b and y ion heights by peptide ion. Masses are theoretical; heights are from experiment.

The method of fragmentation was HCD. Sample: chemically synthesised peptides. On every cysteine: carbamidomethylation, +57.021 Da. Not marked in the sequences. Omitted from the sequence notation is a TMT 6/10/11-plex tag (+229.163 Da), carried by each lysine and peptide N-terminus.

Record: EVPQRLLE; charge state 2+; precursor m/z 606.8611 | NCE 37
1. (148.060) 3 y1
2. (261.145) 11 y2
3. (359.213) 55 b1
4. (420.250) 53 b5^2+
5. (458.281) 100 b2
6. (476.793) 19 b6^2+
7. (530.330) 4 y4
8. (533.335) 31 b7^2+
9. (555.334) 4 b3
10. (658.388) 4 y5
11. (683.393) 21 b4
12. (755.441) 65 y6
13. (854.509) 54 y7

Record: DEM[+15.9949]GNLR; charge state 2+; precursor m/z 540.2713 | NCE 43
1. (175.119) 100 y1
2. (288.203) 7 y2
3. (345.197) 49 b1
4. (402.246) 5 y3
5. (459.267) 28 y4
6. (474.240) 42 b2
7. (606.303) 3 y5
8. (621.275) 3 b3
9. (678.297) 3 b4
10. (792.340) 14 b5

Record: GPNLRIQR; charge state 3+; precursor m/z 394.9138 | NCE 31
1. (175.119) 92 y1
2. (208.634) 8 y3^2+
3. (286.685) 4 y4^2+
4. (287.192) 94 b1
5. (303.178) 36 y2
6. (384.244) 66 b2
7. (416.262) 84 y3
8. (440.782) 22 b6^2+
9. (448.775) 19 y7^2+
10. (498.287) 100 b3
11. (504.811) 57 b7^2+
12. (611.371) 26 b4

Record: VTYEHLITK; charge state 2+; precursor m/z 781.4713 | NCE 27
1. (329.239) 90 b1
2. (376.276) 53 y1
3. (430.286) 40 b2
4. (477.323) 100 y2
5. (590.407) 73 y3
6. (593.350) 32 b3
7. (617.356) 30 y8^2+
8. (722.392) 97 b4
9. (840.550) 84 y5
10. (859.451) 59 b5
11. (969.593) 31 y6
12. (972.535) 56 b6
13. (1085.619) 57 b7
14. (1132.656) 27 y7
15. (1186.667) 18 b8
16. (1233.704) 44 y8

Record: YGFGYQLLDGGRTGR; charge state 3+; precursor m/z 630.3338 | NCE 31
1. (175.119) 9 y1
2. (232.140) 2 y2
3. (302.170) 100 y6^2+
4. (333.188) 3 y3
5. (359.683) 3 y7^2+
6. (393.234) 5 b1
7. (416.225) 4 y8^2+
8. (450.255) 2 b2
9. (472.767) 3 y9^2+
10. (536.797) 2 y10^2+
11. (597.323) 5 b3
12. (603.332) 9 y6
13. (618.328) 2 y11^2+
14. (646.839) 2 y12^2+
15. (654.345) 23 b4
16. (718.359) 8 y7
17. (720.373) 3 y13^2+
18. (748.884) 12 y14^2+
19. (778.907) 3 b12^2+
20. (817.408) 15 b5
21. (831.443) 6 y8
22. (857.941) 8 b14^2+
23. (944.527) 2 y9
24. (945.467) 22 b6
25. (1058.551) 10 b7
26. (1171.635) 1 b8
27. (1286.662) 28 b9

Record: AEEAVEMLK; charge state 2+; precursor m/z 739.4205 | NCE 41
1. (301.207) 42 b1
2. (376.276) 58 y1
3. (430.250) 56 b2
4. (489.360) 28 y2
5. (559.292) 93 b3
6. (620.400) 28 y3
7. (630.330) 100 b4
8. (729.398) 53 b5
9. (749.443) 24 y4
10. (848.511) 11 y5
11. (858.441) 83 b6
12. (919.548) 11 y6
13. (989.481) 24 b7
14. (1048.591) 4 y7
15. (1102.565) 5 b8
16. (1177.634) 4 y8

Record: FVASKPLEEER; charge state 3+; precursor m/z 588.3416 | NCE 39
1. (175.119) 100 y1
2. (304.162) 45 y2
3. (377.239) 53 b1
4. (433.204) 23 y3
5. (476.307) 44 b2
6. (496.321) 50 b5^2+
7. (547.344) 27 b3
8. (562.247) 10 y4
9. (565.324) 4 y7^2+
10. (601.389) 7 b7^2+
11. (608.840) 5 y8^2+
12. (634.376) 18 b4
13. (644.359) 11 y9^2+
14. (665.910) 13 b8^2+
15. (675.331) 7 y5
16. (693.893) 10 y10^2+
17. (730.432) 4 b9^2+
18. (772.384) 43 y6
19. (794.953) 5 b10^2+
20. (1129.641) 4 y7
21. (1216.673) 4 y8
22. (1287.711) 6 y9

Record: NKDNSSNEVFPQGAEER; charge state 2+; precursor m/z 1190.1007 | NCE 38
1. (175.119) 83 y1
2. (304.162) 67 y2
3. (344.213) 25 b1
4. (433.204) 8 y3
5. (504.241) 9 y4
6. (561.263) 30 y5
7. (674.349) 84 b8^2+
8. (689.321) 6 y6
9. (701.471) 20 b2
10. (723.883) 33 b9^2+
11. (786.374) 100 y7
12. (797.417) 12 b10^2+
13. (816.498) 92 b3
14. (930.541) 20 b4
15. (933.442) 45 y8
16. (1017.573) 8 b5
17. (1032.511) 38 y9
18. (1104.605) 9 b6
19. (1161.553) 17 y10
20. (1218.648) 31 b7
21. (1275.596) 13 y11
22. (1347.690) 59 b8
23. (1362.628) 11 y12
24. (1446.759) 25 b9
25. (1449.661) 16 y13
26. (1563.703) 40 y14
27. (1593.827) 13 b10
28. (1678.730) 7 y15

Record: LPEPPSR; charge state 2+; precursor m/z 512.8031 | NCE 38
1. (175.119) 20 y1
2. (228.632) 1 y4^2+
3. (262.151) 1 y2
4. (341.680) 1 y6^2+
5. (343.254) 57 b1
6. (359.204) 2 y3
7. (440.307) 3 b2
8. (456.257) 100 y4
9. (569.350) 52 b3
10. (585.299) 1 y5
11. (682.352) 39 y6
12. (850.487) 2 b6

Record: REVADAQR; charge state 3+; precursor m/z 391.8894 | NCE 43
1. (175.119) 100 y1
2. (193.639) 20 b1^2+
3. (258.161) 24 b2^2+
4. (303.178) 9 y2
5. (307.695) 8 b3^2+
6. (343.213) 7 b4^2+
7. (374.215) 45 y3
8. (386.271) 4 b1
9. (400.727) 46 b5^2+
10. (489.242) 15 y4
11. (560.279) 14 y5
12. (614.382) 3 b3
13. (659.347) 5 y6
14. (788.390) 3 y7
15. (800.446) 8 b5

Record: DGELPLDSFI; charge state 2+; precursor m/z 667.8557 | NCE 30
1. (132.102) 3 y1
2. (279.170) 16 y2
3. (531.261) 15 b3
4. (644.345) 100 b4
5. (691.366) 5 y6
6. (854.482) 15 b6
7. (969.509) 20 b7
8. (1056.541) 30 b8

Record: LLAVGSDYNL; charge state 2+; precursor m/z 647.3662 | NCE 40
1. (132.102) 3 y1
2. (246.145) 6 y2
3. (343.254) 32 b1
4. (456.338) 47 b2
5. (527.375) 100 b3
6. (626.444) 38 b4
7. (683.465) 19 b5
8. (770.497) 7 b6
9. (885.524) 56 b7
10. (1048.588) 3 b8
11. (1162.631) 1 b9

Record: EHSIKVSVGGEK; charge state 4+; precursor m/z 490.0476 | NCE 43
1. (248.639) 75 b2^2+
2. (292.156) 74 b3^2+
3. (348.698) 7 b4^2+
4. (351.887) 71 b5^3+
5. (359.213) 62 b1
6. (376.276) 89 y1
7. (384.910) 3 b6^3+
8. (413.920) 3 b7^3+
9. (496.272) 61 b2
10. (505.318) 23 y2
11. (527.326) 49 b5^2+
12. (562.340) 32 y3
13. (576.861) 13 b6^2+
14. (583.304) 54 b3
15. (619.361) 100 y4
16. (620.377) 37 b7^2+
17. (631.398) 7 y8^2+
18. (687.940) 2 y9^2+
19. (696.388) 5 b4
20. (698.422) 1 b9^2+
21. (718.430) 14 y5
22. (805.462) 11 y6
23. (904.530) 1 y7